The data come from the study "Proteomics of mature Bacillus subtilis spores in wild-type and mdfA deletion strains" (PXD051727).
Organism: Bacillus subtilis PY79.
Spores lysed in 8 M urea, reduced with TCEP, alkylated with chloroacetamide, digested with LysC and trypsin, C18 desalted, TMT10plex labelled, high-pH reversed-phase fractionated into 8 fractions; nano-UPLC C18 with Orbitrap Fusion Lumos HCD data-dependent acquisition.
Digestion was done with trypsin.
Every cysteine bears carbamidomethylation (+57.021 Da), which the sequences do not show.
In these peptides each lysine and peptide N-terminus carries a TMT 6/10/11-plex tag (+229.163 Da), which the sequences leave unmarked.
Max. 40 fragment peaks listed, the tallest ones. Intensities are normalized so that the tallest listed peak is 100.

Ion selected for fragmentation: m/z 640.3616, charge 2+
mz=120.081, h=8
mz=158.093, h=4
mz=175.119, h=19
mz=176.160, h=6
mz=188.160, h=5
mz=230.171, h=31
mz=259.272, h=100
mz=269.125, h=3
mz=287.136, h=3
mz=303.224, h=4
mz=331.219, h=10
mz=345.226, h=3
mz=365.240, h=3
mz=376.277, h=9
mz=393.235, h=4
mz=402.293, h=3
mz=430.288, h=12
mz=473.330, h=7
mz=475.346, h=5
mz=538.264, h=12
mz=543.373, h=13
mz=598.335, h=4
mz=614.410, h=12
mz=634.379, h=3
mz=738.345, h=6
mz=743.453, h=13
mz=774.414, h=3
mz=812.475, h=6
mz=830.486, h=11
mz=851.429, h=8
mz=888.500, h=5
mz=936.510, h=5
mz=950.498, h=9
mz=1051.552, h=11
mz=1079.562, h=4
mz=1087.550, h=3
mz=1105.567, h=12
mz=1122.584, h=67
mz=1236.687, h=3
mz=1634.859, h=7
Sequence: YLGAATEIGR
Confidence: 0.90
Molecular formula: C54[13C]4H95N14[15N]O17
Monoisotopic mass: 1278.7135 Da
Error: -3.8 ppm
Share of listed intensity explained: 16%
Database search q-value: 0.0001
Organism: Bacillus subtilis
Fragment matches:
y1-NH3 158.09
y1 175.12
tag ion 230.17
y3 345.23
a1 365.24
b1 393.24
b4 634.38
y8 774.41
Probably mixed in: TVIAESFER/2 at m/z 640.86, with b2 430.29, y4 538.26, b3 543.37, b4 614.41, y6 738.35, b5 743.45, b6 830.49, y7 851.43, y8 950.50